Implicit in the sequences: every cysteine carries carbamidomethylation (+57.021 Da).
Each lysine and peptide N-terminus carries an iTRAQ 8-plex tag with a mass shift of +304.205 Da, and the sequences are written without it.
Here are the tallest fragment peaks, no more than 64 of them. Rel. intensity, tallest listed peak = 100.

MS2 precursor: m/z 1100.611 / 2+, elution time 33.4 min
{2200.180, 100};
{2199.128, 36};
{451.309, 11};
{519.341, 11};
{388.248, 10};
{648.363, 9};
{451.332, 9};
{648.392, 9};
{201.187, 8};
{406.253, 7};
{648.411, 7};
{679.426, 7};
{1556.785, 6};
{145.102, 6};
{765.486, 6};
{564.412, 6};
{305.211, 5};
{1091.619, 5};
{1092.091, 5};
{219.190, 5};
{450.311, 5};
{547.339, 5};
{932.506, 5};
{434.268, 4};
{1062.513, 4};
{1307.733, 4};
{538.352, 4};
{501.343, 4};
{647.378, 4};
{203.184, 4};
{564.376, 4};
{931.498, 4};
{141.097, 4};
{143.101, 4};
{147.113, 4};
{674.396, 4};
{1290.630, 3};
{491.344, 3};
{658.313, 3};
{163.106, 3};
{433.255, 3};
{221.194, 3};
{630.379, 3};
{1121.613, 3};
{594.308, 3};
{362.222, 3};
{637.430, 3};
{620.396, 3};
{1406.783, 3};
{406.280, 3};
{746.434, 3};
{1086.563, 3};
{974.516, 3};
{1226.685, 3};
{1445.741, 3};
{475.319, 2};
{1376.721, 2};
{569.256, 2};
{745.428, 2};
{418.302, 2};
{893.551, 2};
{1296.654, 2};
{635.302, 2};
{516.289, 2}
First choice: TIEPQTFSVVDDLK
Confidence: firm
Elemental formula: C85[13C]14H162N22[15N]2O31 | Calculated monoisotopic mass: 2199.2248 Da | Share of listed intensity explained: 24% | Backbone bonds with an ion: 11 of 13 | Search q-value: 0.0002 | Measured neutral mass: 2199.207 Da | Order not shown by the fragments: Q5-T6, S8-V9
Peak assignments: 305.211 intact tag; 406.253 b1; 451.309 y1; 491.344 a2; 501.343 b2-H2O; 519.341 b2; 564.412 y2; 620.396 a3; 630.379 b3-H2O; 648.392 b3; 679.426 y3; 745.428 b4; 893.551 y5; 974.516 b6; 1091.619 prec-H2O^2; 1092.091 prec-NH3^2; 1121.613 b7; 1226.685 y8; 1307.733 b9; 1406.783 b10

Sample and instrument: Sample origin: Arachis hypogaea. Conditions of this sample: run type: fraction series; material: shell; extract: high-pH reversed-phase peptide fraction; itraq channels: mixed treatment conditions. For digestion, trypsin was used. The data come from TripleTOF 5600.